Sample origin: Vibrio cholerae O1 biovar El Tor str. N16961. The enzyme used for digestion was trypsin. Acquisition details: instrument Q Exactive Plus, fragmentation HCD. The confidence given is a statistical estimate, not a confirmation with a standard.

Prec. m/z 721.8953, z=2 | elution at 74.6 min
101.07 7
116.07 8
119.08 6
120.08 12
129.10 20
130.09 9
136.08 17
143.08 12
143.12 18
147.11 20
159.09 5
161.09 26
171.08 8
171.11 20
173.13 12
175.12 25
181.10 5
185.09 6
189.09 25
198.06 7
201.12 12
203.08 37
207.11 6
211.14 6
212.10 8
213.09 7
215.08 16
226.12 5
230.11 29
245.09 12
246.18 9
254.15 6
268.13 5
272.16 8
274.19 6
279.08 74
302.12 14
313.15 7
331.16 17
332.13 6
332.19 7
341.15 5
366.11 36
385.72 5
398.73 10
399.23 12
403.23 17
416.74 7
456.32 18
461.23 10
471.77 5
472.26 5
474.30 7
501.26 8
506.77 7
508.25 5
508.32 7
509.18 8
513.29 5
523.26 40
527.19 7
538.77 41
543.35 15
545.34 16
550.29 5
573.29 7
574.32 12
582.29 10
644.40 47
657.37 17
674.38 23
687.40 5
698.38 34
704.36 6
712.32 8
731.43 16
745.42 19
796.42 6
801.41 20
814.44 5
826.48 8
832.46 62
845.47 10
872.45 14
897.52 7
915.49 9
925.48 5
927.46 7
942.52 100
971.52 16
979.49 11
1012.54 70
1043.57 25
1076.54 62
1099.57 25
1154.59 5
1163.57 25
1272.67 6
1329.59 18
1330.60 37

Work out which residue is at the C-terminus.
Lysine, K.

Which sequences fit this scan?
- AVTQTPGTIIQADK	99%

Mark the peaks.
mz,ion
101.07,imm(Q)
129.10,y1-H2O
130.09,y1-NH3
143.12,a2
147.11,y1
171.11,b2
254.15,b3-H2O
272.16,b3
385.72,y7-H2O 2+
461.23,y4
471.77,y9 2+
501.26,b5
513.29,y10-H2O 2+
574.32,y5
687.40,y6
845.47,y8
925.48,y9-NH3
942.52,y9
1043.57,y10
1154.59,y11-NH3
1272.67,y12

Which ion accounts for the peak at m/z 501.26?
That peak, m/z 501.26, is b5: the first 5 residues (AVTQT), charge 1+.

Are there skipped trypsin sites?
Missed cleavages: none.

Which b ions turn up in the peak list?
b2, b3 and b5.

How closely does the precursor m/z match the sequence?
The error is -1.1 ppm relative to the theoretical m/z of 721.8961.